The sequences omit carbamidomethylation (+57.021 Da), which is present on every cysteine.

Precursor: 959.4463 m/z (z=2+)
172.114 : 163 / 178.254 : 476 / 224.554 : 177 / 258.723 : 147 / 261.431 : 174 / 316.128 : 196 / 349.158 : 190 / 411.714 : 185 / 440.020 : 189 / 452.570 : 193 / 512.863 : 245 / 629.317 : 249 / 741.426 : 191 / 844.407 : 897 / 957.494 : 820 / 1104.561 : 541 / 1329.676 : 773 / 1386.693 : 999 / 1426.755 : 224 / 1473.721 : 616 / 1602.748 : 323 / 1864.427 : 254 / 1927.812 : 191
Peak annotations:
316.13 → b2+
629.32 → y5+
844.41 → y7+
957.49 → y8+
1104.56 → y9+
1329.68 → y11+
1386.69 → y12+
1473.72 → y13+
1602.75 → y14+
Leading candidate: WEESGPQFITNSEEVR[Label:13C(6)15N(4)] 99%
Error: +0.0 ppm
Bond coverage: 8 of 15
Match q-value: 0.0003
Protein: Mitotic spindle assembly checkpoint protein MAD2A (MAD2L1, Q13257)
Protein's organism: Homo sapiens
Measured neutral mass: 1916.878 Da
Order not fixed by the main ion series: W1-E2, P6-Q7, T10-N11, S12-R16

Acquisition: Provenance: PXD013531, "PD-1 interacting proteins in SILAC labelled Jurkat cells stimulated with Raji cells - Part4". The sample was taken from Homo sapiens. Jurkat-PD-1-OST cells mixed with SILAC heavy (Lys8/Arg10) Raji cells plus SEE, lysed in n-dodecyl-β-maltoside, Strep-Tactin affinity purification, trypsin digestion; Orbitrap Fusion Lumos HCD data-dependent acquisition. The sample: strain: Jurkat T cells with heavy-labelled Raji B cells; material: PD-1-OST affinity-purified complexes from cell lysate; extract: Strep-Tactin affinity purification. Enzymatic digestion was performed using trypsin. Instrument: Orbitrap Fusion Lumos. Multiply charged fragments may be listed at their singly charged m/z, since the data were charge-deconvoluted.